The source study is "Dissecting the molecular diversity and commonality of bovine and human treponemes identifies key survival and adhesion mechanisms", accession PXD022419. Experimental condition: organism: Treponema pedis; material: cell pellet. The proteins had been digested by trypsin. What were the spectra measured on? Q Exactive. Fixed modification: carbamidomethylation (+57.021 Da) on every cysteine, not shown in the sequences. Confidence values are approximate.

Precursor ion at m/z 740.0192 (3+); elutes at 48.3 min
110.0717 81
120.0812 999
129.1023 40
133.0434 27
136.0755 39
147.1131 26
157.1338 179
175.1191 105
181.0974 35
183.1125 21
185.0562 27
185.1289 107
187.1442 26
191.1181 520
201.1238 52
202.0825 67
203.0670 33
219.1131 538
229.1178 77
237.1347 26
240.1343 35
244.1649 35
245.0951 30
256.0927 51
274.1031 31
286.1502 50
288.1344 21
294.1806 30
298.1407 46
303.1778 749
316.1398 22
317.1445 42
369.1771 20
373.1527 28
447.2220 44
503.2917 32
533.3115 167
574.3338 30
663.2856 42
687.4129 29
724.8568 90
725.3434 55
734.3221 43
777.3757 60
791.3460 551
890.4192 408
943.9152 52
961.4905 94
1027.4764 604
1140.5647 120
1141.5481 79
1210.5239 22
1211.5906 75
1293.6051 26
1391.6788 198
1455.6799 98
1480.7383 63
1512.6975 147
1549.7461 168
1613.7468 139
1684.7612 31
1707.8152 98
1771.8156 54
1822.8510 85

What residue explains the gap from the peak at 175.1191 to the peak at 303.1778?
Gap 128.0587: glutamine (Q), residue mass 128.0586.

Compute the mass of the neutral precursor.
(m/z − 1.00728) × 3 = 2217.036 Da.

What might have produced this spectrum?
#1 FALDSATGPM[Oxidation]ALHVGANMDQR, near certain, 99%

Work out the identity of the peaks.
m/z 175.12: y1
m/z 303.18: y2
m/z 663.29: y5
m/z 734.32: y6
m/z 791.35: y7
m/z 890.42: y8
m/z 1027.48: y9
m/z 1140.56: y10
m/z 1211.59: y11
m/z 1455.68: y13
m/z 1512.70: y14
m/z 1613.75: y15
m/z 1684.76: y16
m/z 1771.82: y17
m/z 943.92: y18++
m/z 219.11: b2
m/z 447.22: b4
m/z 286.15: y2-NH3
m/z 1391.68: y13-CH4SO
m/z 1549.75: y15-CH4SO
m/z 1707.82: y17-CH4SO
m/z 1822.85: y18-CH4SO
m/z 191.12: a2
m/z 157.13: int(AL-CO)
m/z 185.06: int(DS-H2O)
m/z 185.13: int(AL)
m/z 201.12: int(LD-CO)
m/z 203.07: int(DS)
m/z 229.12: int(LD)
m/z 237.13: int(HV)
m/z 245.10: int(PM[Oxidation])
m/z 256.09: int(DSA-H2O)
m/z 274.10: int(DSA)
m/z 317.14: int(SATG)
m/z 373.15: int(GPM[Oxidation]A)
m/z 110.07: immonium H
m/z 120.08: immonium F

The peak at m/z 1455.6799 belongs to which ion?
The peak at m/z 1455.6799 is y13: the last 13 residues (PMALHVGANMDQR), charge 1+.

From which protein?
Flagellin (TPE_2206, S5ZWC7, Treponema pedis), residues 134 to 154.

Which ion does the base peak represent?
Ion immonium F is the peak at m/z 120.0812: the immonium ion of phenylalanine.